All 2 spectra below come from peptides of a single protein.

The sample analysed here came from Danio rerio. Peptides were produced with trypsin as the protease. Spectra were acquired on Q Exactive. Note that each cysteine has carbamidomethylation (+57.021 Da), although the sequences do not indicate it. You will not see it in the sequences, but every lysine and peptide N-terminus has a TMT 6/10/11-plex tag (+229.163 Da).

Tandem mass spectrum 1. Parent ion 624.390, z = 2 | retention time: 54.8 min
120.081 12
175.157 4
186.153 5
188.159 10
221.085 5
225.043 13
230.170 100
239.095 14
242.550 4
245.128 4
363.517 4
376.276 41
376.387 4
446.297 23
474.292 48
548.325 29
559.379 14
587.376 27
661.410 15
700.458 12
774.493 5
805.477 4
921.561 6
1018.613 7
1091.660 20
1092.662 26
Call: PFIIGDK [very high]
Peak identities: 376.28 = y1, 548.33 = y3, 661.41 = y4, 774.49 = y5, 921.56 = y6, 474.29 = b2, 587.38 = b3, 700.46 = b4, 446.30 = a2, 559.38 = a3, 120.08 = imm(F), 230.17 = intact tag

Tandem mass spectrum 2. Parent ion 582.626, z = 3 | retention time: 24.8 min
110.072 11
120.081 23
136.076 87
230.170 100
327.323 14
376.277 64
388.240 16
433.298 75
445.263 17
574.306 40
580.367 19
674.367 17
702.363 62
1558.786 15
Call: SAGEQYGDEFGK [very high]
Peak identities: 376.28 = y1, 433.30 = y2, 580.37 = y3, 388.24 = b2, 445.26 = b3, 574.31 = b4, 702.36 = b5, 674.37 = a5, 120.08 = imm(F), 136.08 = imm(Y), 230.17 = intact tag

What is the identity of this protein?
glutathione transferase (gstt1a, E7EZ94).

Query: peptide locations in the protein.
SAGEQYGDEFGK (36-47), PFIIGDK (156-162).

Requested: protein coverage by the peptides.
8% (19 of 242 residues).